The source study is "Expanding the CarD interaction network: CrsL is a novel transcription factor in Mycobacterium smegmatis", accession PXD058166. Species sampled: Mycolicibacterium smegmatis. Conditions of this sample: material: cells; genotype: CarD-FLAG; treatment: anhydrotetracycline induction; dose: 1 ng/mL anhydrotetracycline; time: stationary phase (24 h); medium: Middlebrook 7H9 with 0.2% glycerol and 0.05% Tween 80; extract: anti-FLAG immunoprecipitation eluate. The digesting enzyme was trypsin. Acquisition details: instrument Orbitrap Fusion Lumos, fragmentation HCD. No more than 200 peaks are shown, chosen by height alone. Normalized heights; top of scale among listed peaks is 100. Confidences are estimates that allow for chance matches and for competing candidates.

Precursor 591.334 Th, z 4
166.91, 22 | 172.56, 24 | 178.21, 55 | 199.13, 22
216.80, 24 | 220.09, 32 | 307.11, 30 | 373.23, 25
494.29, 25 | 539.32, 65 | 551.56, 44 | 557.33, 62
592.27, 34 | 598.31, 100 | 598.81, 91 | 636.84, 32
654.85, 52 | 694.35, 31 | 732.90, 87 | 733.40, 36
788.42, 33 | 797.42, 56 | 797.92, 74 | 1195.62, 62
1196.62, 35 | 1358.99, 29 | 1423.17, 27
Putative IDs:
#1 TGATLLLVEGVIPDHDRAFPLK (about even, 60%)
Neutral mass: 2361.307 Da
Annotated peaks:
539.32	b6-H2O
557.33	b6
598.31	y10++
598.81	y10++ isotope
654.85	y11++
732.90	y13++
733.40	y13++ isotope
788.42	y14-H2O++
797.42	y14++
797.92	y14++ isotope
1195.62	y10
1196.62	y10 isotope